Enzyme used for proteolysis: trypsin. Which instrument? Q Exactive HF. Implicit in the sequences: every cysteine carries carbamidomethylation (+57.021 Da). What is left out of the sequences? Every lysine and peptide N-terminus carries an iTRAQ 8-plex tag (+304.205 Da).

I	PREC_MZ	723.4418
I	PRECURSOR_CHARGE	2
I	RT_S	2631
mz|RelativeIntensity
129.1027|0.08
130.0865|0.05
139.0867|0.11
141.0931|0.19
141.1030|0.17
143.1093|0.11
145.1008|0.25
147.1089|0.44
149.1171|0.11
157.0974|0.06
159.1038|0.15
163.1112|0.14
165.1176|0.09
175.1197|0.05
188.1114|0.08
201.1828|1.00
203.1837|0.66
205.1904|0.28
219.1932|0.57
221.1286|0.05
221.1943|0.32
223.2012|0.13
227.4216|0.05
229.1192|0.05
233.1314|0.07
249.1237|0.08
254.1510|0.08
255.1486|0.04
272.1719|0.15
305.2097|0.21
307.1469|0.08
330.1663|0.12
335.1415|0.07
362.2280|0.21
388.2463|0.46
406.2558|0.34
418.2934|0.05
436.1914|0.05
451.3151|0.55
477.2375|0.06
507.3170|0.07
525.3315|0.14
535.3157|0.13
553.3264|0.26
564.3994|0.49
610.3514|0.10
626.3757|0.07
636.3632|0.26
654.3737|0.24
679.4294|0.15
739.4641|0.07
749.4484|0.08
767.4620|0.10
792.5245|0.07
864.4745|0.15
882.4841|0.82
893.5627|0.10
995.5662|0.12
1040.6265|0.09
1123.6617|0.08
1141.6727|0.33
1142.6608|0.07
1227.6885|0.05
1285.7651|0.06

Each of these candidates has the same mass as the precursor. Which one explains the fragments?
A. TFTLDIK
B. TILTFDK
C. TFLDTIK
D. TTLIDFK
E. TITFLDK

A.

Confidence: 0.99
Labelled peaks: y1 +K (451.3151), y2 +I (564.3994), y3 +D (679.4294), y5 +TL (893.5627), y6 +F (1040.6265), b1 +T (406.2558), b2 +F (553.3264), b3 +T (654.3737), b4 +L (767.4620), b5 +D (882.4841), b6 +I (995.5662), y4-NH3 2+ (388.2463), b2-H2O (535.3157), b3-H2O (636.3632), b4-H2O (749.4484), b5-H2O (864.4745), a2 (525.3315), a3 (626.3757), a4 (739.4641), internal TLD (330.1663), intact tag (305.2097)